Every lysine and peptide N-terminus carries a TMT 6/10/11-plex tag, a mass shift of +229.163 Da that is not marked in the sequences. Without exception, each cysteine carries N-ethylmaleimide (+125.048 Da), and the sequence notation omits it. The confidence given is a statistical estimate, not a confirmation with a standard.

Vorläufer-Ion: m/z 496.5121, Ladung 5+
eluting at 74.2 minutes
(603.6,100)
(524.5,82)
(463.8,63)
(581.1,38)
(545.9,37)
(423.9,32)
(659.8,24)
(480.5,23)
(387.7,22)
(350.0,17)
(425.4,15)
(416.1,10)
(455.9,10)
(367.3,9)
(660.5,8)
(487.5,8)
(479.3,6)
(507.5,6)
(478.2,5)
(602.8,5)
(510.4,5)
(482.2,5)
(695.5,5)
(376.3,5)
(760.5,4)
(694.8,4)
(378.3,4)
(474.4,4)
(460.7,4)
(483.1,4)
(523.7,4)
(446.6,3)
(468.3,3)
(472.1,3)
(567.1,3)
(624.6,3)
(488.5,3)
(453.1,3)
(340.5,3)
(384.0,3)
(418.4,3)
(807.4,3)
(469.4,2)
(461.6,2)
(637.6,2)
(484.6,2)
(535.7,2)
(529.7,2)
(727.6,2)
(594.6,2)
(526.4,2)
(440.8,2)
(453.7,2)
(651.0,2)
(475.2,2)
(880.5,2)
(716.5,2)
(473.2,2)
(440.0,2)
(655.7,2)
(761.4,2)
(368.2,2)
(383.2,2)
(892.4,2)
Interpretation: RQPEAVHLLDMILKK [high]
Elemental formula: C104[13C]12H199N26[15N]3O27S; Theoretical neutral mass: 2477.5125 Da; Precursor error: +4.7 ppm; Matched intensity: 74%; Bonds covered: 9 of 14; Taxon: Mus musculus; Residues the ladder does not order: R1-V6
Interpreted peaks: y1 376.3, y2^2 367.3, y3^2 423.9, y4^2 480.5, y5^2 545.9, y6^2 603.6, y7^2 659.8, b6^2 455.9, b7^2 524.5, b7^3 350.0, b8^2 581.1, b8^3 387.7, b9^3 425.4, b10^3 463.8, b11^2 760.5

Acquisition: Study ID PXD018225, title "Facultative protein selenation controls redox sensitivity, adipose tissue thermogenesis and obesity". The sample was obtained from Mus musculus. Digestion of the proteins employed trypsin. Instrument used: LTQ Orbitrap Velos. Fragmentation used: CID. MS2 resolution: low (0.5 m/z tolerance).